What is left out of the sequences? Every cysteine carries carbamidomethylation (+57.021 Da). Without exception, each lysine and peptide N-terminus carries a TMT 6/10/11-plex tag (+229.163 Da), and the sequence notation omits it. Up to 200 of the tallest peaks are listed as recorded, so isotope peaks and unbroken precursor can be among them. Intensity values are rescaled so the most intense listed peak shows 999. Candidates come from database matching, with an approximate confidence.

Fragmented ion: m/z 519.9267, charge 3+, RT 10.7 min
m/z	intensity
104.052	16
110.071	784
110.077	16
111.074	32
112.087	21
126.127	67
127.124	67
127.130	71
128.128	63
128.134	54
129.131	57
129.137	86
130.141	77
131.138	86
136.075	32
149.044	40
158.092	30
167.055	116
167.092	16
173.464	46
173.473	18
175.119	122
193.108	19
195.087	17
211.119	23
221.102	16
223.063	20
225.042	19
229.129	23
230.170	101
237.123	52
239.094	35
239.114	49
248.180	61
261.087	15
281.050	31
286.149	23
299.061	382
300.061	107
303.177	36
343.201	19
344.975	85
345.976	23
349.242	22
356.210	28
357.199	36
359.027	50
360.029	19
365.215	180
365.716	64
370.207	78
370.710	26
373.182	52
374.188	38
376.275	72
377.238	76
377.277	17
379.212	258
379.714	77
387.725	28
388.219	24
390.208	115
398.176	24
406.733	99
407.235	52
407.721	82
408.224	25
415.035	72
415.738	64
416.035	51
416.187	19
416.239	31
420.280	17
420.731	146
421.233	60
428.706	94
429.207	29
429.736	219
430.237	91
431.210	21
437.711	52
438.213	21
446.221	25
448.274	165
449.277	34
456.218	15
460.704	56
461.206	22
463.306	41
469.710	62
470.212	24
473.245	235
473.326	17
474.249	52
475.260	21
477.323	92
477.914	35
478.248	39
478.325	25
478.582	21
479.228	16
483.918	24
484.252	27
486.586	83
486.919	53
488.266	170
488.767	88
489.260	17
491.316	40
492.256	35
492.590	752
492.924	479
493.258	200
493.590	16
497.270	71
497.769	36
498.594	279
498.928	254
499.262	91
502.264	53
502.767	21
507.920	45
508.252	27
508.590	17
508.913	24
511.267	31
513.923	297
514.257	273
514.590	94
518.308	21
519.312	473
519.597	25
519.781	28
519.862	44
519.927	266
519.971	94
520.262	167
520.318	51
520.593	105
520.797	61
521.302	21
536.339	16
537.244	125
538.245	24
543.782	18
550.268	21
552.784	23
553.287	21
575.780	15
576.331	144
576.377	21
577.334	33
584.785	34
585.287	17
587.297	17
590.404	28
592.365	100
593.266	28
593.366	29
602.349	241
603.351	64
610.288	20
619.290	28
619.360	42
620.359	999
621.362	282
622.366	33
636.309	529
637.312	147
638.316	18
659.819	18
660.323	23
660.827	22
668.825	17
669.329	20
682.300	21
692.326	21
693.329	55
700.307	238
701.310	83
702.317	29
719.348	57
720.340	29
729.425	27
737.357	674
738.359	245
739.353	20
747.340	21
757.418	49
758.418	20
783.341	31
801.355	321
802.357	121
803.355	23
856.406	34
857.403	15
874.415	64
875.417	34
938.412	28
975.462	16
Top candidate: FAATHTYM(ox)SQR (prob. 99%)
Calculated monoisotopic mass: 1556.7609 Da
Precursor error: -1.7 ppm
Matched intensity: 62%
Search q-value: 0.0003
Protein match: L-arabinitol 4-dehydrogenase (CTHT_0073860, G0SHY8)
Organism: Chaetomium thermophilum
Stretches of unproven order: A3-T4
Peaks accounted for: y(1) = 175.119; y(2) = 303.177; y(3) = 390.208; y(4) = 537.244; y(5) = 700.307; y(6) = 801.355; y(7) = 938.412; y(7)++ = 469.710; b(1) = 377.238; b(2) = 448.274; b(4) = 620.359; b(5) = 757.418; b(5)++ = 379.212; b(6)++ = 429.736; b(7)++ = 511.267; b(8)++ = 584.785; b(10)++ = 692.326; y(1)-NH3 = 158.092; y(2)-NH3 = 286.149; y(3)-NH3 = 373.182; y(4)-CH4SO = 473.245; y(5)-CH4SO = 636.309; y(5)-H2O = 682.300; y(6)-CH4SO = 737.357; y(6)-H2O = 783.341; y(7)-CH4SO = 874.415; y(7)-CH4SO++ = 437.711; y(7)-H2O++ = 460.704; y(8)-CH4SO = 975.462; b(4)-H2O = 602.349; b(5)-H2O++ = 370.207; b(6)-H2O++ = 420.731; b(7)-H2O++ = 502.264; b(8)-H2O++ = 575.780; b(9)-H2O++ = 619.290; a(1) = 349.242; a(2) = 420.280; a(3) = 491.316; a(4) = 592.365; a(5) = 729.425; prec-CH4SO+++ = 498.594; prec-H2O+++ = 513.923; prec+++ = 519.927; int(TH-CO) = 211.119; int(TH-H2O) = 221.102; int(TH) = 239.114; M immonium = 104.052; H immonium = 110.071; R-NH3 immonium = 112.087; Y immonium = 136.075; whole tag = 230.170; tag reporter = 126.127; tag reporter = 127.124; tag reporter = 127.130; tag reporter = 128.128; tag reporter = 128.134; tag reporter = 129.131; tag reporter = 129.137; tag reporter = 130.141; tag reporter = 131.138; H immonium 13C = 111.074; b(5)-H2O++ 13C = 370.710; b(5)++ 13C = 379.714; b(6)-H2O++ 13C = 421.233; b(6)++ 13C = 430.237; y(7)-CH4SO++ 13C = 438.213; b(2) 13C = 449.277; y(7)-H2O++ 13C = 461.206; y(7)++ 13C = 470.212; y(4)-CH4SO 13C = 474.249; prec-CH4SO+++ 13C = 498.928; prec-CH4SO+++ 13C2 = 499.262; b(7)-H2O++ 13C = 502.767; prec-H2O+++ 13C = 514.257; prec-H2O+++ 13C2 = 514.590; prec+++ 13C = 520.262; prec+++ 13C2 = 520.593; y(4) 13C = 538.245; b(8)++ 13C = 585.287; a(4) 13C = 593.366; b(4)-H2O 13C = 603.351; b(4) 13C = 621.362; b(4) 13C2 = 622.366; y(5)-CH4SO 13C = 637.312; y(5)-CH4SO 13C2 = 638.316; y(5) 13C = 701.310; y(5) 13C2 = 702.317; y(6)-CH4SO 13C = 738.359; b(5) 13C = 758.418; y(6) 13C = 802.357; y(6) 13C2 = 803.355; y(7)-CH4SO 13C = 875.417

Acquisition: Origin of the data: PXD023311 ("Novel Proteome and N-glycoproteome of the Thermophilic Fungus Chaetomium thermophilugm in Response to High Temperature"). The sample derives from Thermochaetoides thermophila. Conditions of this sample: strain: CGMCC 3.17990; material: mycelium; medium: CCM medium; time: 3 days growth; temperature: 30, 50 and 55 °C mixed in one TMT set; fraction: 6. Enzyme: trypsin. MS2 spectra: HCD, acquired on Q Exactive Plus.